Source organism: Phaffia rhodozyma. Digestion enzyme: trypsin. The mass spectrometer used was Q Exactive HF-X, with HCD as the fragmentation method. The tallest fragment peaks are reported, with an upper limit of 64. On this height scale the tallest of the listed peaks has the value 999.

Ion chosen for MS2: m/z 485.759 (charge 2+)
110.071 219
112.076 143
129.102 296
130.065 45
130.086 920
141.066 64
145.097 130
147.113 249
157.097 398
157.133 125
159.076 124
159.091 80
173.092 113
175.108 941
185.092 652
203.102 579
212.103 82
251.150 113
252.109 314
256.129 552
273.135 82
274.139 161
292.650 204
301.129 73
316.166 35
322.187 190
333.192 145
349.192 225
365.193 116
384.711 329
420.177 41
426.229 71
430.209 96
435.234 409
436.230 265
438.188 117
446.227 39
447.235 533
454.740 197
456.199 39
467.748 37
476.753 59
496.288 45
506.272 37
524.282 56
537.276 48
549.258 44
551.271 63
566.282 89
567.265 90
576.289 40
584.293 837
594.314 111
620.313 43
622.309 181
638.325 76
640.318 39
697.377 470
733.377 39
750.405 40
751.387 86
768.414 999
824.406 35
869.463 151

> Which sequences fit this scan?
TTALHNWK
Match probability: 99%
Runners-up: nothing close

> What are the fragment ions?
{"immonium H": 110.071, "y1-H2O": 129.102, "y1-NH3": 130.086, "int TA-CO": 145.097, "y1": 147.113, "immonium W": 159.091, "int TA": 173.092, "a2": 175.108, "b2-H2O": 185.092, "b2": 203.102, "int LH": 251.150, "int HN": 252.109, "b3-H2O": 256.129, "int NW-CO": 273.135, "b3": 274.139, "y4++": 292.650, "int NW": 301.129, "y2-NH3": 316.166, "int ALH": 322.187, "y2": 333.192, "y5++": 349.192, "int LHN": 365.193, "y6++": 384.711, "y7-H2O++": 426.229, "y3-NH3": 430.209, "y7++": 435.234, "int ALHN": 436.230, "int HNW": 438.188, "y3": 447.235, "precursor-H2O++": 476.753, "a5": 496.288, "b5-H2O": 506.272, "b5": 524.282, "int LHNW": 551.271, "y4-H2O": 566.282, "y4-NH3": 567.265, "y4": 584.293, "b6-H2O": 620.313, "b6": 638.325, "y5": 697.377, "y6-NH3": 751.387, "y6": 768.414, "b7": 824.406, "y7": 869.463}

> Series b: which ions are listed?
b2, b3, b5, b6 and b7.

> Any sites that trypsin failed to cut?
None.

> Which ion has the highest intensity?
The ion observed at m/z 768.414 is y6. It represents the last 6 residues (ALHNWK), charge 1+.